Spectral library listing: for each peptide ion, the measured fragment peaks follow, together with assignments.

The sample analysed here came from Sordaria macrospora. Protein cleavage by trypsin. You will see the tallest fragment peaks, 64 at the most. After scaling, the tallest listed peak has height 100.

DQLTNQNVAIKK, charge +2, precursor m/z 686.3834
129.066 | 3
129.102 | 27 [y1-H2O]
130.086 | 6 [y1-NH3]
133.061 | 28
147.113 | 13 [y1]
175.119 | 2
187.143 | 2 [LT-CO internal]
202.082 | 2
209.056 | 3
215.139 | 4 [LT internal]
216.097 | 7 [a2]
226.082 | 8 [b2-H2O]
227.066 | 15 [b2-NH3]
242.185 | 3 [IK internal]
243.108 | 2 [NQ internal]
244.092 | 100 [b2]
257.197 | 3 [y2-H2O]
275.208 | 23 [y2]
285.155 | 2 [NVA internal]
312.155 | 3
340.151 | 2 [b3-NH3]
357.177 | 12 [b3]
388.292 | 8 [y3]
413.207 | 2
423.186 | 2
440.214 | 4 [b4-H2O]
456.215 | 2
458.223 | 6 [b4]
459.327 | 18 [y4]
508.296 | 3 [y9++]
527.255 | 3
539.259 | 2
557.269 | 3
558.396 | 4 [y5]
564.839 | 9 [y10++]
619.867 | 2 [y11-H2O++]
628.300 | 4
630.381 | 2
640.339 | 2
646.873 | 2
654.285 | 2
672.441 | 12 [y6]
677.381 | 2 [precursor-H2O++]
700.324 | 2 [b6]
724.358 | 4
741.385 | 4
783.464 | 4 [y7-NH3]
800.500 | 15 [y7]
814.318 | 3
885.354 | 5
896.405 | 1 [b8-NH3]
897.514 | 4 [y8-NH3]
913.430 | 4 [b8]
914.540 | 35 [y8]
915.514 | 7
967.439 | 2 [b9-NH3]
984.421 | 7
997.567 | 2 [y9-H2O]
998.566 | 8 [y9-NH3]
1015.588 | 65 [y9]
1016.573 | 2
1110.650 | 2 [y10-H2O]
1111.641 | 5 [y10-NH3]
1128.674 | 32 [y10]
Posterior probability: 0.99

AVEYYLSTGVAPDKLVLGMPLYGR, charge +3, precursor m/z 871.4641
229.118 | 4 [VE internal]
232.141 | 5 [y2]
235.120 | 4
265.119 | 7 [EY-CO internal]
293.113 | 9 [EY internal]
299.139 | 5 [YY-CO internal]
300.155 | 28 [b3]
327.131 | 6 [YY internal]
341.181 | 20 [PDK internal]
395.203 | 5 [y3]
412.218 | 6 [APDK internal]
418.197 | 5
435.224 | 4 [a4]
438.165 | 7 [EYY-H2O internal]
454.266 | 8 [PDKL internal]
456.176 | 10 [EYY internal]
463.219 | 13 [b4]
493.206 | 4
525.298 | 4
527.211 | 5
553.336 | 8 [PDKLV internal]
588.315 | 5 [y5-NH3]
598.286 | 7 [a5]
605.340 | 75 [y5]
624.373 | 10
626.280 | 8 [b5]
640.297 | 4
666.422 | 9 [PDKLVL internal]
723.442 | 5
730.411 | 5
736.381 | 12 [y6]
737.366 | 5
739.362 | 7 [b6]
756.389 | 4
765.929 | 5
793.401 | 100 [y7]
843.975 | 5
854.481 | 7
862.944 | 7
869.469 | 5
894.496 | 9
906.485 | 97 [y8]
966.455 | 4 [b9-H2O]
968.535 | 4
1005.555 | 43 [y9]
1075.595 | 7 [y20++]
1076.087 | 38
1081.616 | 7
1118.636 | 25 [y10]
1154.568 | 4 [b11]
1157.155 | 4
1157.615 | 28
1158.086 | 7
1213.130 | 4 [y22-NH3++]
1222.142 | 21
1246.728 | 9 [y11]
1458.811 | 78 [y13]
1460.793 | 7
1529.850 | 42 [y14]
1607.831 | 7 [b15]
1685.944 | 29 [y16]
1786.982 | 21 [y17]
1874.006 | 92 [y18]
1987.100 | 73 [y19]
Posterior probability: 0.99

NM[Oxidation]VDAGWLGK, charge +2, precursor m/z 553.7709
84.045 | 8
84.081 | 29 [immonium K-NH3]
86.097 | 100 [immonium L/I]
87.056 | 8 [a1]
88.040 | 9 [immonium D]
104.053 | 19 [immonium M]
110.072 | 8
120.081 | 18
129.103 | 39 [y1-H2O]
130.087 | 11 [y1-NH3]
136.076 | 15
147.113 | 27 [y1]
159.091 | 10 [immonium W]
161.092 | 8
170.092 | 27
181.061 | 55
185.165 | 6
186.124 | 7 [y2-H2O]
187.143 | 6
189.087 | 12
198.088 | 12 [b2-CH4SO]
199.181 | 7
204.134 | 42 [y2]
219.117 | 6
219.149 | 28
221.092 | 13
225.098 | 18
226.155 | 10
235.107 | 6
244.165 | 51
245.059 | 10 [b2-NH3]
247.144 | 29
262.086 | 65 [b2]
263.103 | 6
284.160 | 8
317.218 | 33 [y3]
324.166 | 17
346.213 | 7
361.154 | 7 [b3]
430.173 | 11 [DAGW internal]
497.311 | 8
503.298 | 8 [y4]
504.743 | 18
513.257 | 13
518.266 | 9
543.253 | 7
560.320 | 21 [y5]
584.342 | 12
604.338 | 6
631.357 | 35 [y6]
647.312 | 14
657.299 | 16
697.426 | 19
746.384 | 80 [y7]
760.392 | 21
770.383 | 10
811.511 | 9
830.384 | 11
845.450 | 56 [y8]
859.460 | 8
860.469 | 22
863.481 | 6
978.501 | 8
993.498 | 11
Posterior probability: 0.99

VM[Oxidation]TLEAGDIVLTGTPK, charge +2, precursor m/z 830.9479
120.079 | 7
129.102 | 18 [y1-H2O]
130.086 | 4 [y1-NH3]
136.075 | 13
147.112 | 10 [y1]
166.086 | 100
175.119 | 8
183.113 | 6 [b2-CH4SO]
183.149 | 12
187.144 | 8 [TL-CO internal]
197.129 | 4 [TL-H2O internal]
211.144 | 9
215.139 | 13 [TL internal]
230.085 | 22
244.165 | 24 [y2]
247.110 | 44 [b2]
249.096 | 23
284.160 | 11 [b3-CH4SO]
298.176 | 13
304.133 | 5
310.176 | 8
330.147 | 29 [b3-H2O]
345.214 | 7 [y3]
348.158 | 40 [b3]
384.224 | 10 [y4-H2O]
402.234 | 10 [y4]
415.233 | 13
443.232 | 12 [b4-H2O]
461.241 | 7 [b4]
491.218 | 4 [M[Oxidation]TLE internal]
503.281 | 19 [y5]
564.241 | 9
572.274 | 5 [b5-H2O]
616.363 | 25 [y6]
700.353 | 5
715.444 | 15
781.399 | 5
799.429 | 4
821.904 | 5
828.524 | 14 [y8]
878.436 | 5
943.540 | 10 [y9]
946.437 | 6
964.471 | 16
982.543 | 5 [y10-H2O]
984.442 | 5
1000.565 | 74 [y10]
1046.476 | 13
1053.589 | 9 [y11-H2O]
1071.603 | 70 [y11]
1163.513 | 6
1170.588 | 17
1182.640 | 20 [y12-H2O]
1193.541 | 33
1198.576 | 14
1200.643 | 81 [y12]
1264.564 | 14
1292.602 | 11
1308.615 | 4
1313.722 | 27 [y13]
1396.752 | 12 [y14-H2O]
1414.780 | 76 [y14]
1450.665 | 5
1660.802 | 47
Posterior probability: 0.99